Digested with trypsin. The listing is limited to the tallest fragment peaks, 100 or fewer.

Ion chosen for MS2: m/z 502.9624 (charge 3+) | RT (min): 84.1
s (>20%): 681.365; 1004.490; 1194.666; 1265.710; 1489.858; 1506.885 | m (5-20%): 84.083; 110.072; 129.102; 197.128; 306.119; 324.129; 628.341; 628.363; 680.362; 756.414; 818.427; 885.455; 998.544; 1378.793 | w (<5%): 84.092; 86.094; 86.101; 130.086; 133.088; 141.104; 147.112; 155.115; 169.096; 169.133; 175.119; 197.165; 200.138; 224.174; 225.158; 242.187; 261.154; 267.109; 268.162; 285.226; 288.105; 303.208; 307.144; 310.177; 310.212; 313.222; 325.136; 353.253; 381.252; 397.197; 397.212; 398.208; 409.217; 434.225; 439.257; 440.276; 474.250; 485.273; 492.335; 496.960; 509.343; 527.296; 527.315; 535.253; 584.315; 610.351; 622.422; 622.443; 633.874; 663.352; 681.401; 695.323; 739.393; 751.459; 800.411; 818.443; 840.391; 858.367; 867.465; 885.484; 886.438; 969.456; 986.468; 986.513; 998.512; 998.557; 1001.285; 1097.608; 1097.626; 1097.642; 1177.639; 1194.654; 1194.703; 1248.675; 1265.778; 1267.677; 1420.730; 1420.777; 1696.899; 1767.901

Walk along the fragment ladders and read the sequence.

Neutral precursor mass: 1505.865 Da, from m/z 502.9624 at charge 3+.

Here is the y series, read from the C-terminus and starting from water plus a proton (19.018):
y1 175.119: +156.101 = R
y2 303.208: +128.089 = K
y3 440.276: +137.068 = H
y4 527.296: +87.020 = S
y5 628.363: +101.067 = T
y6 756.414: +128.051 = Q
y7 885.455: +129.041 = E
y8 998.544: +113.089 = L/I
y9 1097.608: +99.064 = V
y10 1194.654: +97.046 = P
y11 1265.710: +71.056 = A
y12 1378.793: +113.083 = L/I
Step from the last y ion to MH+: 128.08 = K

b series, N-terminal end first, starting from the mass of a proton (1.007):
b2 242.187: +241.180 = a gap consistent with K + L/I
b3 313.222: +71.035 = A
b5 509.343: +196.121 = a gap consistent with P + V
b6 622.422: +113.079 = L/I
b7 751.459: +129.037 = E

Sequence matched: KIAPVIEQTSHKR (theoretical mass 1505.868 Da). These steps cannot tell L from I.

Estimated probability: 0.99
Ion assignments: 86.094 is Imm-L/I, 110.072 is Imm-H, 175.119 is y1, 197.128 is b4-NH3^2+, 224.174 is b2-H2O, 225.158 is b2-NH3, 242.187 is b2, 285.226 is a3, 303.208 is y2, 310.212 is int PVI, 313.222 is b3, 381.252 is int IAPV, 434.225 is y7-H2O^2+, 439.257 is int PVIE, 440.276 is y3, 496.960 is precursor-H2O^3+, 509.343 is b5, 527.296 is y4, 610.351 is y5-H2O, 622.422 is b6, 628.363 is y5, 739.393 is y6-NH3, 751.459 is b7, 756.414 is y6, 885.455 is y7, 998.544 is y8, 1097.608 is y9, 1177.639 is y10-NH3, 1194.654 is y10, 1248.675 is y11-NH3, 1265.710 is y11, 1378.793 is y12, 1506.885 is precursor